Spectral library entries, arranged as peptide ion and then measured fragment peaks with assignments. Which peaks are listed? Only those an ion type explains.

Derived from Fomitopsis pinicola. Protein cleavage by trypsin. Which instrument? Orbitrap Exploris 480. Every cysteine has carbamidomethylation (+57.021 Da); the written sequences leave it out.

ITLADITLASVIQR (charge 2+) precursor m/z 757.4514
1) 157.133[0.029] (internal-LA-CO)
2) 175.119[0.101] (y1)
3) 185.129[0.047] (internal-LA)
4) 187.144[0.280] (a2)
5) 197.128[0.293] (b2-H2O)
6) 201.123[0.041] (internal-DI-CO)
7) 215.139[0.405] (b2)
8) 229.117[0.030] (internal-DI)
9) 300.156[0.233] (internal-LAD)
10) 303.175[0.060] (y2)
11) 310.213[0.349] (b3-H2O)
12) 328.223[0.075] (b3)
13) 401.203[0.218] (internal-TLAD)
14) 413.239[0.028] (internal-LADI)
15) 416.262[0.086] (y3)
16) 443.249[0.019] (internal-DITL)
17) 486.294[0.060] (a5)
18) 496.277[0.133] (b5-H2O)
19) 514.287[0.183] (b5)
20) 585.335[0.019] (y5-NH3)
21) 602.362[0.274] (y5)
22) 609.360[0.045] (b6-H2O)
23) 673.399[0.489] (y6)
24) 692.389[0.021] (y13-NH3 2+)
25) 710.411[0.035] (b7-H2O)
26) 786.481[0.403] (y7)
27) 869.519[0.023] (y8-H2O)
28) 870.523[0.025] (y8-H2O 13C)
29) 887.530[1.000] (y8)
30) 1000.613[0.370] (y9)
31) 1097.620[0.027] (y10-H2O)
32) 1115.641[0.636] (y10)
33) 1169.653[0.018] (y11-NH3)
34) 1186.678[0.462] (y11)
35) 1299.764[0.221] (y12)
36) 1400.805[0.045] (y13)
Probability: 98%

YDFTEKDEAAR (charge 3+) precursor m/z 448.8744
1) 120.081[0.476] (F immonium)
2) 136.076[1.000] (Y immonium)
3) 175.119[0.274] (y1)
4) 251.103[0.107] (a2)
5) 279.097[0.052] (b2)
6) 317.192[0.067] (y3)
7) 345.183[0.047] (y6 2+)
8) 446.235[0.122] (y4)
9) 460.228[0.099] (y8 2+)
10) 533.762[0.075] (y9 2+)
11) 561.263[0.177] (y5)
12) 582.272[0.042] (y10-H2O 2+)
13) 591.274[0.063] (y10 2+)
14) 689.356[0.139] (y6)
15) 818.400[0.124] (y7)
16) 919.454[0.088] (y8)
Probability: 99%

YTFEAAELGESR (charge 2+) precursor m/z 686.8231
1) 120.081[0.983] (F immonium)
2) 136.076[1.000] (Y immonium)
3) 175.120[0.378] (y1)
4) 237.123[0.411] (a2)
5) 247.107[0.361] (b2-H2O)
6) 448.211[0.371] (y4)
7) 690.347[0.541] (y6)
8) 761.379[0.415] (y7)
9) 832.414[0.677] (y8)
10) 961.467[0.473] (y9)
11) 1108.537[0.561] (y10)
Probability: 99%